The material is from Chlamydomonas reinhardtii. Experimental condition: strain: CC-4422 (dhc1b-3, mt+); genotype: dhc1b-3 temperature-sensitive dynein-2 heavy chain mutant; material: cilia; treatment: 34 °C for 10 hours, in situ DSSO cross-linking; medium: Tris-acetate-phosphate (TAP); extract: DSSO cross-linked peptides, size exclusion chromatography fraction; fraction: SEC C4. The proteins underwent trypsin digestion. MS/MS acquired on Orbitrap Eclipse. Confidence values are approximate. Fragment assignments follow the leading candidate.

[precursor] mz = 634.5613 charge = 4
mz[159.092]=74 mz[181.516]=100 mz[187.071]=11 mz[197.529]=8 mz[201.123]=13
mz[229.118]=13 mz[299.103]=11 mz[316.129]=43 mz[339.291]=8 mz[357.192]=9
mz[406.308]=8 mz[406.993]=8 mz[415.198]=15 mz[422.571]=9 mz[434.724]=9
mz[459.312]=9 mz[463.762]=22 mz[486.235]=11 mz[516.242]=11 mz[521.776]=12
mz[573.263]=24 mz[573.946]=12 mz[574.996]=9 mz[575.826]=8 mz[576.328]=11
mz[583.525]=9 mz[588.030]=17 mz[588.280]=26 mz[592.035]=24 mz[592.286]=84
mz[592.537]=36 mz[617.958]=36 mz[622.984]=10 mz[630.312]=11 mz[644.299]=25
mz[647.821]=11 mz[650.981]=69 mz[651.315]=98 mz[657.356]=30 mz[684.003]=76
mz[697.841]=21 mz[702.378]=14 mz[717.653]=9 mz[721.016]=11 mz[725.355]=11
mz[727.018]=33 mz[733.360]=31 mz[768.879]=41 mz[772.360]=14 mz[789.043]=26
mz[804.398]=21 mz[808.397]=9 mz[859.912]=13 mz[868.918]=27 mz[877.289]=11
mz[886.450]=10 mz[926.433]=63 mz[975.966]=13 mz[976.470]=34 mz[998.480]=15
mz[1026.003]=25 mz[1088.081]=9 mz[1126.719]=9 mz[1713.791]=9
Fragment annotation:
* 463.762 = y9++
* 697.841 = y13++
* 733.360 = y14++
* 768.879 = y15++
* 804.398 = y16++
* 868.918 = y17++
* 926.433 = y18++
* 617.958 = y18+++
* 975.966 = y19++
* 650.981 = y19+++
* 684.003 = y20+++
* 727.018 = y21+++
* 789.043 = y22+++
* 592.035 = y22++++
* 357.192 = b3+
* 486.235 = b4+
* 859.912 = y17-H2O++
* 415.198 = internal-WEV
* 159.092 = immonium W
* 651.315 = y19+++ isotope
Best hit: GLWEVVDEAAATHDDGRVSTPGPR
Chance of being right: 90%
Mods: none; Chemical formula: C108H167N33O38; Calculated mass: 2534.2150 Da; Backbone bonds with an ion: 11 of 23; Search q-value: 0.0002; Measured neutral mass: 2534.216 Da; Order taken from the database: G1-L2, T12-D15, G16-R24